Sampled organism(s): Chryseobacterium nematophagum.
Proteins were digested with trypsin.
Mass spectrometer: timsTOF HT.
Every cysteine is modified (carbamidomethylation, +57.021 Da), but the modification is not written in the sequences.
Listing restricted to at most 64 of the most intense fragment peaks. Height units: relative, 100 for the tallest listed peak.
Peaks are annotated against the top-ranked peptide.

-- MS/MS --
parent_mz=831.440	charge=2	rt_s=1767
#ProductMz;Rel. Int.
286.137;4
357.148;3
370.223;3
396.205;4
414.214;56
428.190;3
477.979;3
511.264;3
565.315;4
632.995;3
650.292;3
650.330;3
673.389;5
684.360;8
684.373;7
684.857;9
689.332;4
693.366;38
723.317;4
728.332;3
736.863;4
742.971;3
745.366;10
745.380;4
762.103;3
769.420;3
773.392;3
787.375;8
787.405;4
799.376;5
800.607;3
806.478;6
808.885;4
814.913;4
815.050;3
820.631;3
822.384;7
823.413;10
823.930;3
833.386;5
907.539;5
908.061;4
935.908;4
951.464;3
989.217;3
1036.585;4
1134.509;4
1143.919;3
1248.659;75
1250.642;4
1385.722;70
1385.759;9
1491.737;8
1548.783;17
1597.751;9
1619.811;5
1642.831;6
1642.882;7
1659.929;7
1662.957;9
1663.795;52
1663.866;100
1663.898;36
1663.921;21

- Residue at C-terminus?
  R (arginine).

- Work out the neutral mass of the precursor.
  Neutral mass = 2 × (m/z − 1.00728) = 1660.865 Da.

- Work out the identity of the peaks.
  b3-H2O = 396.21; b3 = 414.21; b4 = 511.26; y4 = 565.32; y11-H2O 2+ = 684.36; y11-NH3 2+ = 684.86; y11 2+ = 693.37; y7 = 907.54; b8-H2O = 951.46; y8 = 1036.59; y10 = 1248.66; y11 = 1385.72; y12 = 1548.78

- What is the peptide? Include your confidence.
  IYHPDETLKYNIR
Reliability: 0.99

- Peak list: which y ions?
  y4, y7, y8, y10, y11 and y12.

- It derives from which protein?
  Uncharacterized protein (D1631_02955, A0A3M7LFL7), residues 7 to 19.